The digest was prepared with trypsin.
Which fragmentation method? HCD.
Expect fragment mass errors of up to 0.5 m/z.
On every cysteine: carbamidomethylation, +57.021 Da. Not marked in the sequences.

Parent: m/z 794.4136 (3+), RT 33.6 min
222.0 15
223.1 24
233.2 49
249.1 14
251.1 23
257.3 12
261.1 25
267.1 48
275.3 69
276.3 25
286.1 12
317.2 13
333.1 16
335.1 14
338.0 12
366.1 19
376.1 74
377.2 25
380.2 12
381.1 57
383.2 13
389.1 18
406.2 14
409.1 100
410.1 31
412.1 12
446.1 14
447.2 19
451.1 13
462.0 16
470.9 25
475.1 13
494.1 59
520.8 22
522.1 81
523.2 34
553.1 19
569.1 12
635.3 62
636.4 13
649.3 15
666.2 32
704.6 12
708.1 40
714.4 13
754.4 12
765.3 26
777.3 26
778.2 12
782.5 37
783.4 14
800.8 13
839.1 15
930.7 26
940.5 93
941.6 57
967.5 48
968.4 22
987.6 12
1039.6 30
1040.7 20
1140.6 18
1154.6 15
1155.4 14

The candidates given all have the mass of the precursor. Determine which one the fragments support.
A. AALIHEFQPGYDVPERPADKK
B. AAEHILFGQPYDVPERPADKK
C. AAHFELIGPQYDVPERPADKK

B, namely AAEHILFGQPYDVPERPADKK. Counting the matched b and y ions gives 10 for A, 15 for B and 11 for C.

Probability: 0.99
Fragment ions: 275.3 -> y(2), 714.4 -> y(6), 940.5 -> y(8), 470.9 -> y(8)++, 1039.6 -> y(9), 1154.6 -> y(10), 708.1 -> y(12)++, 930.7 -> y(16)++, 409.1 -> b(4), 522.1 -> b(5), 635.3 -> b(6), 967.5 -> b(9), 410.1 -> b(4) isotope, 523.2 -> b(5) isotope, 636.4 -> b(6) isotope, 941.6 -> y(8) isotope, 968.4 -> b(9) isotope, 1040.7 -> y(9) isotope